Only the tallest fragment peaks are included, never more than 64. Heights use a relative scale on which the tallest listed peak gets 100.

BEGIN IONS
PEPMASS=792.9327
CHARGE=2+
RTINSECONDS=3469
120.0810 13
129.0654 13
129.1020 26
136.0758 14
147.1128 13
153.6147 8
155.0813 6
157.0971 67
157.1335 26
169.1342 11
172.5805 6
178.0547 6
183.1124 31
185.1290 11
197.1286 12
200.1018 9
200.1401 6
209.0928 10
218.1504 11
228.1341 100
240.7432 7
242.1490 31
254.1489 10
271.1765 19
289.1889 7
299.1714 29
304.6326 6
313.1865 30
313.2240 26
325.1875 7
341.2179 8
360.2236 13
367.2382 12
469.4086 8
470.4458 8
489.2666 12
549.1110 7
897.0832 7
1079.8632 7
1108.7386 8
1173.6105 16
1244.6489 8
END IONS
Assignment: VGAIAGAESQLVEAAAK
Match probability: 99%
Elemental formula: C68H117N19O24; Precursor error: -0.7 ppm; Cleavages seen: 9 of 16
Marked peaks: y1 +K (147.1128), y2 +A (218.1504), y3 +A (289.1889), y4 +A (360.2236), y5 +E (489.2666), y12 (1173.6105), y13 +A (1244.6489), b2 +VG (157.0971), b3 +A (228.1341), b4 +I (341.2179), y3-H2O (271.1765), a2 (129.1020), a3 (200.1401), a4 (313.2240), int(GA) (129.0654), int(AI-CO) (157.1335), int(AI) (185.1290), int(AGA) (200.1018), int(QL) (242.1490), int(GAIA) (313.1865)

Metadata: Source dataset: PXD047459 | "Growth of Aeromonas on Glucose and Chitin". The study covers Aeromonas bestiarum and Aeromonas rivuli. Cell pellets were lysed with beads and sonication; proteins from cells or supernatant were TCA precipitated, reduced, alkylated and trypsin digested, then HLB desalted. NanoLC C18 with a 240 min gradient on a Q Exactive Plus, DDA top10 HCD, duplicate injections. Conditions of this sample: strain: DSM 13956; material: culture supernatant (secretome); medium: M9 minimal medium with amorphous chitin 0.5 g/L. The digesting enzyme was trypsin. Peptide fragmentation: HCD.